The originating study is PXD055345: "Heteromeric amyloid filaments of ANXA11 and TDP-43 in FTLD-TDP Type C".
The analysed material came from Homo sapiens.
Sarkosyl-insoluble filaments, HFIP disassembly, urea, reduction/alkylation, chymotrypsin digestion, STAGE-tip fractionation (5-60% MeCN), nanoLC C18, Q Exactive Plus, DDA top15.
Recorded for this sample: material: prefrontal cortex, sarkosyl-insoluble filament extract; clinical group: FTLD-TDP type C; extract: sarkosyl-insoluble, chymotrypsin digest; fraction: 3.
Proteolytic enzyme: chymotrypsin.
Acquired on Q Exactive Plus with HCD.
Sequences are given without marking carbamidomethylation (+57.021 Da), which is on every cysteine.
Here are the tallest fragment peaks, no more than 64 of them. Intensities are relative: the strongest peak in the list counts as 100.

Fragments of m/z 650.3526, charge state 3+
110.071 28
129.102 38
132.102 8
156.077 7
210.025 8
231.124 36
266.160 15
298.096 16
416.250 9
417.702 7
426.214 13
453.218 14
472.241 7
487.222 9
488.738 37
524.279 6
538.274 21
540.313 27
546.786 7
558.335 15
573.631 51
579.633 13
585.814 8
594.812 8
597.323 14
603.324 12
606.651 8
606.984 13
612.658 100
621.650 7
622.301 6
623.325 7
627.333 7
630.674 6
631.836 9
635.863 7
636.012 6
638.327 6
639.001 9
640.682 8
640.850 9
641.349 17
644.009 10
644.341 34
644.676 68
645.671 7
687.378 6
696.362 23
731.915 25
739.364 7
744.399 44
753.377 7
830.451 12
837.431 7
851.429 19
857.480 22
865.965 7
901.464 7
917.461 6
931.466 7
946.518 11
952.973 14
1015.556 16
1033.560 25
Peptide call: SNERHARAAVLGENGRVL
Estimated confidence: 90%
Mods: none
Formula: C80H137N31O26
Monoisotopic mass: 1948.0351 Da
Intensity explained: 46%
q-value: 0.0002
From protein: RNA-binding protein Raly (RALY, Q9UKM9)
Residues: 63-80
Measured neutral mass: 1948.036 Da
Order not fixed by the main ion series: S1-E3, H5-R7, A8-V10, G15-V17
Fragment assignments: {"132.102": "y1", "558.335": "y5", "687.378": "y6", "744.399": "y7", "857.480": "y8", "731.915": "y14^2", "540.313": "y15^3", "487.222": "b4", "851.429": "b7", "426.214": "b7^2", "546.786": "b10^2", "603.324": "b11^2", "631.836": "b12^2", "696.362": "b13^2", "753.377": "b14^2", "865.965": "y16-NH3^2", "417.702": "b7-NH3^2", "453.218": "b8-NH3^2", "488.738": "b9-NH3^2", "538.274": "b10-NH3^2", "594.812": "b11-NH3^2", "623.325": "b12-NH3^2", "644.341": "prec-H2O^3", "644.676": "prec-NH3^3", "110.071": "Imm-H"}